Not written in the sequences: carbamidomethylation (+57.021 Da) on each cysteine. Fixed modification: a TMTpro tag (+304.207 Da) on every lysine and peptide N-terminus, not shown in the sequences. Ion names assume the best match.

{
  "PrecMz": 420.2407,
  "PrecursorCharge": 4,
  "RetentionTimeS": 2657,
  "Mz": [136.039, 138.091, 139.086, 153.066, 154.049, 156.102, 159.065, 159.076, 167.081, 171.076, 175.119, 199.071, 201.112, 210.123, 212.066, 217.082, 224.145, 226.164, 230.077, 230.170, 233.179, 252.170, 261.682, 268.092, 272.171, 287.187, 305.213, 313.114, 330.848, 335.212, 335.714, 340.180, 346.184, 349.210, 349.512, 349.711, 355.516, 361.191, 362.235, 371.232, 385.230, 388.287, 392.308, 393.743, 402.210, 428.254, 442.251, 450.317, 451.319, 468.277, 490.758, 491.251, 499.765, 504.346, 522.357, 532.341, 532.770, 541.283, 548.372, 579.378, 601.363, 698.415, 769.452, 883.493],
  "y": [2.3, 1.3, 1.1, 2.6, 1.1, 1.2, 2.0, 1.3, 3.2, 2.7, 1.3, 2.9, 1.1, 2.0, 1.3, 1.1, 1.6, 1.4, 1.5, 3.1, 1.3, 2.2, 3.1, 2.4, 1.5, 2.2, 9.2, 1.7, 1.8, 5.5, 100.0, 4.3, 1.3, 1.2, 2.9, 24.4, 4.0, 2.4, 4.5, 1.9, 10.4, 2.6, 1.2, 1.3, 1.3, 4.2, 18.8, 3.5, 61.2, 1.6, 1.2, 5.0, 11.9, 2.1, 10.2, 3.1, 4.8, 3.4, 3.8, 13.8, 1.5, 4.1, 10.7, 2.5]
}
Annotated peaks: y_1+ 451.319, y_1++ 226.164, y_2+ 522.357, y_2++ 261.682, y_3+ 579.378, b_1+ 362.235, b_3+ 532.341, b_4+ 601.363, b_5+ 698.415, b_6+ 769.452, b_7+ 883.493, a_3+ 504.346, whole tag 305.213
Interpretation: GGLS(-18.01)PANDTGAK
Probability: 85%
Modifications: dehydration on S4
Error: -0.3 ppm
Matched intensity: 32%
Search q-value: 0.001
Protein's organism: Homo sapiens
Observed mass: 1676.934 Da
Order taken from the database: G2-L3, D8-T9

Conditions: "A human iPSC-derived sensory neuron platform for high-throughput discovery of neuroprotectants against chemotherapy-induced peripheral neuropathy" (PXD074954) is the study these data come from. The sample under study is from Homo sapiens. SDS lysis, reduction/alkylation, methanol/chloroform precipitation, Lys-C/trypsin digestion, Fe-NTA phosphopeptide enrichment, TMTpro 18plex labelling, high-pH reversed-phase fractionation into 24 fractions, LC-MS/MS on Orbitrap Ascend. Recorded for this sample: run type: fraction series; extract: Fe-NTA phosphopeptide enrichment; fraction: 6. The peptides result from digestion with trypsin. Setup: Orbitrap Ascend, HCD.